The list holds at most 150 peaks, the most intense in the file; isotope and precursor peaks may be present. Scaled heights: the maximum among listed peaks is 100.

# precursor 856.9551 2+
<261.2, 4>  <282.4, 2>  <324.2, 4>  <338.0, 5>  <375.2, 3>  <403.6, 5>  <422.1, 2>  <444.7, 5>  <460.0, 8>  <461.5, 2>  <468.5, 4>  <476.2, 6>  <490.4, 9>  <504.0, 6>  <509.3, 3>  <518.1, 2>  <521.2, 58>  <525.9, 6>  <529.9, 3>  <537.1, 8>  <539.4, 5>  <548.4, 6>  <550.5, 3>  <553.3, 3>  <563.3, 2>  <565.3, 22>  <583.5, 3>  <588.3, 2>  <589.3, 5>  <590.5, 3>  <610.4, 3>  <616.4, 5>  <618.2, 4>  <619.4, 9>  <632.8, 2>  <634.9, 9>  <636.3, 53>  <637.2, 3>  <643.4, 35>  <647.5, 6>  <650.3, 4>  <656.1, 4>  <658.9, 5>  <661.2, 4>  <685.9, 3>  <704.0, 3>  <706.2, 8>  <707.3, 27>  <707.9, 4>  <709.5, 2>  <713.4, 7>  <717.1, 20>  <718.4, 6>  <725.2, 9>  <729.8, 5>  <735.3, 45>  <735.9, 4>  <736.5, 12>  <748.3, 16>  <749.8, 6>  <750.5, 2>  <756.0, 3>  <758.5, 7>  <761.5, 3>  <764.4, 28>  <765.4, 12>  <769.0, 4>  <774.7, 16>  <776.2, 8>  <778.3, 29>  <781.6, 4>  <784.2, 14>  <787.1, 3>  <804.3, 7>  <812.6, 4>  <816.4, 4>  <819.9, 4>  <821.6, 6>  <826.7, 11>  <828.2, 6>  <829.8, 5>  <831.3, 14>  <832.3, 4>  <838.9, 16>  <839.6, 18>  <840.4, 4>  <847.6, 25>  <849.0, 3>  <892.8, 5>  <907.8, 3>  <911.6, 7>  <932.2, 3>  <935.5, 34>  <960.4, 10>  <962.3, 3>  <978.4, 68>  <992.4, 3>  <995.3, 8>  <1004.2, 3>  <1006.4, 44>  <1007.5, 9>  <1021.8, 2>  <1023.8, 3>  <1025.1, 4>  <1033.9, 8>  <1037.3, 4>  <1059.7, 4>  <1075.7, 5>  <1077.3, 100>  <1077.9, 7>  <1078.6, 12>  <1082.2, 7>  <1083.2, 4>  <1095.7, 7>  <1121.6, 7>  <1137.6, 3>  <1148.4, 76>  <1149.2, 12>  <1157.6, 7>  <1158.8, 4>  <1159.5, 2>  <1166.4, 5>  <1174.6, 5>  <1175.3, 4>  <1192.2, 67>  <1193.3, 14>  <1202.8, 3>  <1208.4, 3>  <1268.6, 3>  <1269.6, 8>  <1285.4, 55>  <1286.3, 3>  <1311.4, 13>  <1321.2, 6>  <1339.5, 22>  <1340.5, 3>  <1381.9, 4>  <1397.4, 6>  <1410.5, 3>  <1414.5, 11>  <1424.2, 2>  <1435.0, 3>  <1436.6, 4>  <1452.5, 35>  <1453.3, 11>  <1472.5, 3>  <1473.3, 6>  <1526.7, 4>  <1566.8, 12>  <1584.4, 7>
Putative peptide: ANLEHAVEAAADFLNK
Confidence in the match: very high
Error: +24.9 ppm
Share of listed intensity explained: 61%
Protein match: pyruvate decarboxylase (OsJ_18875, B9FJL1)
Protein positions: 235-250
Neutral mass: 1711.896 Da
Peak annotations: y2 (261.2) | y4 (521.2) | y6 (707.3) | y7 (778.3) | y9 (978.4) | y10 (1077.3) | y11 (1148.4) | y12 (1285.4) | y12(2+) (643.4) | y13 (1414.5) | y14(2+) (764.4) | b5 (565.3) | b7 (735.3) | b9 (935.5) | b10 (1006.4) | b12 (1192.2) | b13 (1339.5) | b14 (1452.5) | b15 (1566.8) | y8-H2O (831.3) | y9-H2O (960.4) | b7-H2O (717.1) | a5 (537.1) | a13 (1311.4) | b6-NH3 or y5-NH3 (619.4) | y5 or b6 (636.3) | precursor-H2O(2+) (847.6) | b10 M+1 (1007.5) | y11 M+1 (1149.2) | b12 M+1 (1193.3) | y12 M+1 (1286.3) | b13 M+1 (1340.5) | b14 M+1 (1453.3)

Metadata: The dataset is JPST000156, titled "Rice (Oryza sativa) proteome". Biological source: Oryza sativa. Recorded for this sample: material: undifferentiated cultured cells; extract: tryptic digest; fraction: SCX fraction 5. Enzymatic digestion was performed using trypsin. MS used: LTQ Orbitrap. MS2 resolution: low (0.5 m/z tolerance).